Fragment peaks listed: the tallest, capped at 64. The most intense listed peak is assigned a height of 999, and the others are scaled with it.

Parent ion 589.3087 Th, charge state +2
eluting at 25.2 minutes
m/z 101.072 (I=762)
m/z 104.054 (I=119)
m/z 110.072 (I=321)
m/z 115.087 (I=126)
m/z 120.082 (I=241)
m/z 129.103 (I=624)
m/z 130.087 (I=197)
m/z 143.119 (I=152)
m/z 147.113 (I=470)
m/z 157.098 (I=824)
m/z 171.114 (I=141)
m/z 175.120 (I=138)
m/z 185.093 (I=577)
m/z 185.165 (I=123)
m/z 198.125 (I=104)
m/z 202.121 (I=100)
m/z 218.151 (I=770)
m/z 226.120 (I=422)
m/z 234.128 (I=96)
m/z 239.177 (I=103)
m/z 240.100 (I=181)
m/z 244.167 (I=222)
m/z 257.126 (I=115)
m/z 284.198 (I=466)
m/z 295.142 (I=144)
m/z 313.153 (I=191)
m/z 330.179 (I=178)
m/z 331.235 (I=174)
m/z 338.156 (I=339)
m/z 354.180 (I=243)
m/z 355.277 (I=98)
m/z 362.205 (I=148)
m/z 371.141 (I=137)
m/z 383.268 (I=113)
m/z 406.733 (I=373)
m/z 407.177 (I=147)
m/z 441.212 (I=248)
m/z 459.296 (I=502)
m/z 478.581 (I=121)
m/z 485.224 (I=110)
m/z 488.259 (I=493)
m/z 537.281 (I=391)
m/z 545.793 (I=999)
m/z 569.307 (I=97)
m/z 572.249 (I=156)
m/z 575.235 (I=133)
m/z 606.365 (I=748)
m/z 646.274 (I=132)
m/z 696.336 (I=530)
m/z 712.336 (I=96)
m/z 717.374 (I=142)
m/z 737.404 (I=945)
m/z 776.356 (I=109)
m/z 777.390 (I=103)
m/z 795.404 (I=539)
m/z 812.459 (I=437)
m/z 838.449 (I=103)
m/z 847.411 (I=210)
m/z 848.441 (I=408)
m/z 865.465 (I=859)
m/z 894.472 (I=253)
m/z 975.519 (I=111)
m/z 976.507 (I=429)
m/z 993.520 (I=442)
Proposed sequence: SPQQMFGAIAK - high, 98%
Formula: C52H84N14O15S
Calculated mass: 1176.5961 Da
Precursor error: +5.7 ppm
Intensity explained: 61%
Backbone bonds with an ion: 9 of 10
Precursor neutral mass: 1176.603 Da
Labelled peaks: 147.113: y1 | 218.151: y2 | 331.235: y3 | 459.296: y5 | 606.365: y6 | 737.404: y7 | 865.465: y8 | 993.520: y9 | 545.793: y10²⁺ | 185.093: b2 | 313.153: b3 | 441.212: b4 | 572.249: b5 | 129.103: y1-H2O | 130.087: y1-NH3 | 848.441: y8-NH3 | 537.281: y10-NH3²⁺ | 295.142: b3-H2O | 157.098: a2 | 198.125: internal-PQ-CO | 226.120: internal-PQ | 257.126: internal-QQ | 354.180: internal-PQQ | 407.177: internal-QMF | 485.224: internal-PQQM | 101.072: Imm-Q | 104.054: Imm-M | 120.082: Imm-F

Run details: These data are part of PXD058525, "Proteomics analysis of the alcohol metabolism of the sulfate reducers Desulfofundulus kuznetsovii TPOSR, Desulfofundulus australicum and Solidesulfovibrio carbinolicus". Recorded for this sample: material: cells; genotype: wild type; treatment: electron donor: ethanol; dose: 20 mM; medium: sulfate basal medium with cobalt and vitamin B12; time: mid-exponential phase. Proteolysis was carried out with trypsin. The spectra come from Orbitrap Exploris 480, and fragmentation was by HCD.